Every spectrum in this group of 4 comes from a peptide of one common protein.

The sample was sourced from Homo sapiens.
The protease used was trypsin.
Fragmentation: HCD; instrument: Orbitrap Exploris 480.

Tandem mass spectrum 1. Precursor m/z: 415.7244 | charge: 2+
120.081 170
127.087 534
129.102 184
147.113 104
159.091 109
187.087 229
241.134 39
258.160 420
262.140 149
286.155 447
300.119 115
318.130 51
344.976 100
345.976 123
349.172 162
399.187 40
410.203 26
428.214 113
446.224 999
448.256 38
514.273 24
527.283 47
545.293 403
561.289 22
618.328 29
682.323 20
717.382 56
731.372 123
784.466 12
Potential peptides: {"VWVPSDK": 0.99}
Annotation: 147.11 is y1 | 262.14 is y2 | 349.17 is y3 | 446.22 is y4 | 545.29 is y5 | 731.37 is y6 | 286.16 is b2 | 129.10 is y1-H2O | 428.21 is y4-H2O | 527.28 is y5-H2O | 258.16 is a2 | 300.12 is PSD internal | 399.19 is VPSD internal | 159.09 is imm W

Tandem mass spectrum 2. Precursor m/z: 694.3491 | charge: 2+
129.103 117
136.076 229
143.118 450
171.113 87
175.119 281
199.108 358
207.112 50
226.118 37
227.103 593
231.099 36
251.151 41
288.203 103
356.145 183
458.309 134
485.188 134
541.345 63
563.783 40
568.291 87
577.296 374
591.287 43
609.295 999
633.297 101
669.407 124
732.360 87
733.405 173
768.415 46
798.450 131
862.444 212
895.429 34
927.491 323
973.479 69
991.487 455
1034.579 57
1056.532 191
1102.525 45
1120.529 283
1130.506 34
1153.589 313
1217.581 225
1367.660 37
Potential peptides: {"GIPEEEQM[+15.9949]GLLR": 0.99}
Annotation: 175.12 is y1 | 288.20 is y2 | 458.31 is y4 | 733.41 is y6 | 862.44 is y7 | 991.49 is y8 | 1120.53 is y9 | 1217.58 is y10 | 609.30 is y10^2 | 171.11 is b2 | 541.35 is y5-CH4SO | 669.41 is y6-CH4SO | 798.45 is y7-CH4SO | 927.49 is y8-CH4SO | 973.48 is y8-H2O | 1056.53 is y9-CH4SO | 1102.53 is y9-H2O | 1153.59 is y10-CH4SO | 577.30 is y10-CH4SO^2 | 143.12 is a2 | 199.11 is PE-CO internal | 227.10 is PE internal | 356.15 is PEE internal | 485.19 is PEEE internal

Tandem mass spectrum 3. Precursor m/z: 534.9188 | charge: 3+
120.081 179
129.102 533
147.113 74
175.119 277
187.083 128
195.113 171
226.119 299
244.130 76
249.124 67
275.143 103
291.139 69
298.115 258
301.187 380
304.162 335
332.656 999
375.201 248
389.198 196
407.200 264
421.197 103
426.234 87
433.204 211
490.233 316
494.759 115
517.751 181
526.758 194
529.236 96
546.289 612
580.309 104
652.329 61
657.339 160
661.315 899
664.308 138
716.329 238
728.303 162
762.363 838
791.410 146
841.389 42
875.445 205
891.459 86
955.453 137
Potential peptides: {"N[+0.9840]KHEAM[+15.9949]ITDLEER": 0.95}
Annotation: 175.12 is y1 | 304.16 is y2 | 433.20 is y3 | 546.29 is y4 | 661.32 is y5 | 762.36 is y6 | 875.45 is y7 | 244.13 is b2 | 291.14 is b5^2 | 728.30 is b6 | 841.39 is b7 | 421.20 is b7^2 | 529.24 is b9^2 | 226.12 is b2-H2O | 664.31 is b6-CH4SO

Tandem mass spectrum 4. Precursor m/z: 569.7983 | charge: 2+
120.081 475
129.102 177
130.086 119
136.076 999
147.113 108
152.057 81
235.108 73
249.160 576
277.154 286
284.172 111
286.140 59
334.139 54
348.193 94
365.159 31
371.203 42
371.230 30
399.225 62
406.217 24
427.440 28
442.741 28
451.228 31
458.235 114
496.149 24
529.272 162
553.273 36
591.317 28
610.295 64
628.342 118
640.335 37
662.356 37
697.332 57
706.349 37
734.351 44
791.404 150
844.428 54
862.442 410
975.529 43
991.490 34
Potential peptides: {"YLAYVASSHK": 0.99}
Annotation: 147.11 is y1 | 284.17 is y2 | 371.20 is y3 | 458.24 is y4 | 529.27 is y5 | 628.34 is y6 | 791.40 is y7 | 862.44 is y8 | 975.53 is y9 | 277.15 is b2 | 348.19 is b3 | 129.10 is y1-H2O | 130.09 is y1-NH3 | 844.43 is y8-H2O | 249.16 is a2 | 235.11 is AY internal | 136.08 is imm Y

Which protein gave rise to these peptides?
Myosin-9 (MYH9, P35579).